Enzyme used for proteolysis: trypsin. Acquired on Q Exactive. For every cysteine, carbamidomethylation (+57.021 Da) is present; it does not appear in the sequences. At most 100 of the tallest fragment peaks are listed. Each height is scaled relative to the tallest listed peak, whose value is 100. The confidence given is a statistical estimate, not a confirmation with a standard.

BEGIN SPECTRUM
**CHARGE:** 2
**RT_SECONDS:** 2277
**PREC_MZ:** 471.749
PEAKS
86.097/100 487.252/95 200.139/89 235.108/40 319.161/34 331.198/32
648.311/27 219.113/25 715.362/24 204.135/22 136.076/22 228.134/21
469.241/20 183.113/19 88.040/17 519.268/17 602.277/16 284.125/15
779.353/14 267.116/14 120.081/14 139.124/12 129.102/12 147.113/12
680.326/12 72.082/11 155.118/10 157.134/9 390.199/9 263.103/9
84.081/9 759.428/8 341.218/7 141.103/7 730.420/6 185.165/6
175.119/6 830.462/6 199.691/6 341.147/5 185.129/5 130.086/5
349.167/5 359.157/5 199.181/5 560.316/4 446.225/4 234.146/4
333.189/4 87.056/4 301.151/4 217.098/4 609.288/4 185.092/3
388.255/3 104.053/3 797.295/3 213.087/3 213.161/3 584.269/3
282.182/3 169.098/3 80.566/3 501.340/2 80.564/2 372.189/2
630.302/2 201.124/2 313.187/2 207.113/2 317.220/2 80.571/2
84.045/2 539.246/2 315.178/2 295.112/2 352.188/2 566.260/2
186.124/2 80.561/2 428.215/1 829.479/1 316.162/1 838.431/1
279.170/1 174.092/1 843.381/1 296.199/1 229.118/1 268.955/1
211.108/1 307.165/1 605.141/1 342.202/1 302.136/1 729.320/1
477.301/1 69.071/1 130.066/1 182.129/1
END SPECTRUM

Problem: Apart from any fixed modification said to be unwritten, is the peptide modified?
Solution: Yes. Modification list: deamidation on N7.

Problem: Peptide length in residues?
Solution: 9 amino acid residues.

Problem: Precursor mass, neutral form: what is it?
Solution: Multiplying (m/z − 1.00728) by 2 gives a neutral mass of 941.483 Da.

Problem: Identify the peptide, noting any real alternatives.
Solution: NLLDPAN[Deamidated]GK
How sure: confident
Runners-up: none close

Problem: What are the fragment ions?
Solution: 86.10: imm. L/I, 487.25: y5, 200.14: a2, 319.16: y3, 715.36: y7, 204.14: y2, 228.13: b2, 88.04: imm. D, 602.28: y6, 284.13: int. DPA, 779.35: b8-NH3, 129.10: y1-H2O, 147.11: y1, 390.20: y4, 84.08: imm. K-NH3, 341.22: b3, 141.10: int. PA-CO, 341.15: int. PAN[Deamidated]G, 130.09: y1-NH3, 87.06: a1, 301.15: y3-H2O, 185.09: int. DP-CO, 213.09: int. DP, 584.27: y6-H2O, 169.10: int. PA, 372.19: y4-H2O, 201.12: int. LD-CO, 186.12: y2-H2O, 229.12: int. LD, 211.11: b2-NH3, 342.20: int. LLD, 302.14: y3-NH3

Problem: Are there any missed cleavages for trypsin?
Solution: The peptide contains none.